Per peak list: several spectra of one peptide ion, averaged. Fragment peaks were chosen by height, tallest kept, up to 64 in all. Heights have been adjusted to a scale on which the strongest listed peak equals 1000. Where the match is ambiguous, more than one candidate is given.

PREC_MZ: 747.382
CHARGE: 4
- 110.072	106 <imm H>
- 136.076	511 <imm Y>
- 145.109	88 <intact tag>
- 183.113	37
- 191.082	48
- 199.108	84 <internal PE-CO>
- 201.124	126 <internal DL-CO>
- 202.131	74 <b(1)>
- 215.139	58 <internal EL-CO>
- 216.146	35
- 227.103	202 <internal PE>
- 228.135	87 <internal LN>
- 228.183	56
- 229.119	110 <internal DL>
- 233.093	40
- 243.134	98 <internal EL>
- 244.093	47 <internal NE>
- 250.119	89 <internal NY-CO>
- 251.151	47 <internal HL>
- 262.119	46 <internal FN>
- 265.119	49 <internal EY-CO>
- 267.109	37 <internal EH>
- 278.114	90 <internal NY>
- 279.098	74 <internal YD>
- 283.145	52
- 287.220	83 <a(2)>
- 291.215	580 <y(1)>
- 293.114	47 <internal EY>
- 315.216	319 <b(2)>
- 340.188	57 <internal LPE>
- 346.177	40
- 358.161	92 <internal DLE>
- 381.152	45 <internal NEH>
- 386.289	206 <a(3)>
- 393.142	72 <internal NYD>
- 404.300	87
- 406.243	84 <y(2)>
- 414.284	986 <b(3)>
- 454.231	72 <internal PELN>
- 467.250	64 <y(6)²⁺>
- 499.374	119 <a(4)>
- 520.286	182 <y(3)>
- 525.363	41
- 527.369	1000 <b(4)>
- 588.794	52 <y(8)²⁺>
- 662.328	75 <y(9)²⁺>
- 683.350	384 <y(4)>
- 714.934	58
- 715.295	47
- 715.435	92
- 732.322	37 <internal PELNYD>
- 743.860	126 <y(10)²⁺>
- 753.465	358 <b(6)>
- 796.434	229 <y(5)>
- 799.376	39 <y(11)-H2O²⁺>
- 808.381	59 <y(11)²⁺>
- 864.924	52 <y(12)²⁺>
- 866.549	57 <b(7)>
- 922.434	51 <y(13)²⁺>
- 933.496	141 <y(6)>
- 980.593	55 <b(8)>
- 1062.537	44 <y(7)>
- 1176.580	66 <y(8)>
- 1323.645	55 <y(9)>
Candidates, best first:
* (itraq4)-GLVLPELNYDLEYFNEHLYNDK(itraq4) (confident, 99%)
Modified residues: an iTRAQ 4-plex tag on the N-terminus and an iTRAQ 4-plex tag on K22; Chemical formula: C133[13C]6H204N30[15N]2O41; Monoisotopic mass: 2985.5004 Da; Intensity explained: 93%; Organism: Plasmodium falciparum; Stretches of unproven order: P5-E6

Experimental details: The specimen is from Plasmodium falciparum. Dissociation method: HCD.